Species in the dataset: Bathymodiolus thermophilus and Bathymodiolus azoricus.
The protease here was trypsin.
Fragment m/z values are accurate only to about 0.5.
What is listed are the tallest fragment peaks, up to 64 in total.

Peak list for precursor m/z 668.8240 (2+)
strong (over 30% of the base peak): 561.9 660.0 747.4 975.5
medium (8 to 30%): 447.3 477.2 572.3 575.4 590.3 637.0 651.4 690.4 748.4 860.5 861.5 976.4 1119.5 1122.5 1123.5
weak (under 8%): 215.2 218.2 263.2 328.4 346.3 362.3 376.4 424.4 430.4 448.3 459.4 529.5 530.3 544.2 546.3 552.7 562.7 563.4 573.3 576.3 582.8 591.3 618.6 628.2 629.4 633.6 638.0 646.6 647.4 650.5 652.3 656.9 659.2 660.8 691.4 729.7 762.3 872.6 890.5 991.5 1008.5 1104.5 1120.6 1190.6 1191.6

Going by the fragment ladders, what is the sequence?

With m/z 668.8240 and charge 2+, the precursor has a neutral mass of 1335.633 Da.

From a start of water plus a proton (19.018), the y ions read from the C-terminal end:
y2 218.2: +199.2 = possibly A + K/Q (order not shown)
y3 346.3: +128.1 = K/Q
y4 447.3: +101.0 = T
y5 575.4: +128.1 = K/Q
y6 690.4: +115.0 = D
y7 747.4: +57.0 = G
y8 860.5: +113.1 = L/I
y9 975.5: +115.0 = D
y10 1122.5: +147.0 = tentatively F, or M(+15.99)
Interval from the last y ion to the full peptide (MH+): 214.1 = possibly D + V, or L/I + T (order not shown)

From a start of one proton (1.007), the b ions read from the N-terminal end:
b2 215.2: +214.2 = possibly D + V, or L/I + T (order not shown)
b3 362.3: +147.1 = tentatively F, or M(+15.99)
b4 477.2: +114.9 = D
b5 590.3: +113.1 = L/I
b6 647.4: +57.1 = G
b7 762.3: +114.9 = D
b8 890.5: +128.2 = K/Q
b9 991.5: +101.0 = T
b10 1119.5: +128.0 = K/Q
b11 1190.6: +71.1 = A
Spacing between the final b ion and MH+ minus water: 128.0 = K/Q

Putting the steps together: [gap 214.2][gap 147.1]DLGD(K/Q)T(K/Q)A(K/Q). This is not a full sequence. Leu and Ile weigh the same, so both are written L.

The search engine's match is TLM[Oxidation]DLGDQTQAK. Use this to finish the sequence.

Gap 214.2 -> TL (214.132)
Gap 147.1 -> M[Oxidation] (147.035)
Peptide mass: 1335.634 Da (calculated).

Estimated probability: 99%
Fragment assignments:
215.2,b2
218.2,y2
346.3,y3
362.3,b3
447.3,y4
448.3,y4+i
459.4,b4-H2O
477.2,b4
561.9,y10²⁺
572.3,b5-H2O
575.4,y5
576.3,y5+i
590.3,b5
591.3,b5+i
647.4,b6
660.0,precursor-H2O²⁺
690.4,y6
691.4,y6+i
747.4,y7
748.4,y7+i
762.3,b7
860.5,y8
861.5,y8+i
890.5,b8
975.5,y9
976.4,y9+i
991.5,b9
1104.5,y10-H2O
1119.5,b10
1120.6,b10+i
1122.5,y10
1123.5,y10+i
1190.6,b11
1191.6,b11+i